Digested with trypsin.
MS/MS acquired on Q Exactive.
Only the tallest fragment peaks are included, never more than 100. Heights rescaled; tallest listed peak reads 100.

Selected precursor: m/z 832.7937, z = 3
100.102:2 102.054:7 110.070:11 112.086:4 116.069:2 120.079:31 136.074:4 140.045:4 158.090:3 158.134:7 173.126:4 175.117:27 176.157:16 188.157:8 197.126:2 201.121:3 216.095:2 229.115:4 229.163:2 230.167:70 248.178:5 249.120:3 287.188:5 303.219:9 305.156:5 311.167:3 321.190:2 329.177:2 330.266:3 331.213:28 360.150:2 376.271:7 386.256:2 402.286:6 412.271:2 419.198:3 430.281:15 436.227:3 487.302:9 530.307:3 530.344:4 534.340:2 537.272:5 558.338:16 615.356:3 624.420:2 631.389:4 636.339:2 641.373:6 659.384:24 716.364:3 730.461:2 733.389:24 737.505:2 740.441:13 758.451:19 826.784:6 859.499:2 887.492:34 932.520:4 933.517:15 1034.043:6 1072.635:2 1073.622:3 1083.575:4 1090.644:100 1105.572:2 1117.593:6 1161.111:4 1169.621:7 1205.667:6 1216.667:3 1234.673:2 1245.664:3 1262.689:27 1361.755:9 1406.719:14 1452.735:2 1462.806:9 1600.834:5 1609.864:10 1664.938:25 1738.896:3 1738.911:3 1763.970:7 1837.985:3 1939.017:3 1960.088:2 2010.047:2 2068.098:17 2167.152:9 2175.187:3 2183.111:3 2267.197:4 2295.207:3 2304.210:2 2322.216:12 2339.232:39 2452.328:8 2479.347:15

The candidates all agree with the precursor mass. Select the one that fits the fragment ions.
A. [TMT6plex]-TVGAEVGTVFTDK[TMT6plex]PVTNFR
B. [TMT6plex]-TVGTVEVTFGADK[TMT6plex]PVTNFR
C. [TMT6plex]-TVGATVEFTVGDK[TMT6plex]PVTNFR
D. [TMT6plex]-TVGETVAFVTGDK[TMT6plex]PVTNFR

Chosen: C ([TMT6plex]-TVGATVEFTVGDK[TMT6plex]PVTNFR). In terms of matched b and y ions, the counts are 19 for A, 17 for B, 29 for C and 22 for D.

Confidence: 0.99
What each peak is: 102.054 -> imm(E), 112.086 -> imm(R-NH3), 120.079 -> imm(F), 158.090 -> y1-NH3, 173.126 -> internal-TV-CO, 175.117 -> y1, 197.126 -> internal-PV, 201.121 -> internal-TV, 216.095 -> internal-TN, 229.115 -> internal-VE, 230.167 -> intact tag, 249.120 -> internal-FT, 303.219 -> a1, 305.156 -> y2-NH3, 329.177 -> internal-VGAT, 331.213 -> b1, 402.286 -> a2, 412.271 -> b2-H2O, 419.198 -> y3-NH3, 430.281 -> b2, 436.227 -> y3, 487.302 -> b3, 530.307 -> internal-GDK[TMT6plex], 530.344 -> a4, 537.272 -> y4, 558.338 -> b4, 631.389 -> a5, 636.339 -> y5, 641.373 -> b5-H2O, 659.384 -> b5, 716.364 -> y6-NH3, 730.461 -> a6, 733.389 -> y6, 740.441 -> b6-H2O, 758.451 -> b6, 826.784 -> p-H2O^3, 859.499 -> a7, 887.492 -> b7, 1034.043 -> y17^2, 1072.635 -> y7-H2O, 1073.622 -> y7-NH3, 1083.575 -> y18^2, 1090.644 -> y7, 1117.593 -> b9-H2O, 1205.667 -> y8, 1216.667 -> b10-H2O, 1234.673 -> b10, 1245.664 -> y9-NH3, 1262.689 -> y9, 1361.755 -> y10, 1406.719 -> b12, 1462.806 -> y11, 1609.864 -> y12, 1738.911 -> y13, 1763.970 -> b13, 1837.985 -> y14, 1939.017 -> y15, 1960.088 -> b15, 2010.047 -> y16, 2175.187 -> b17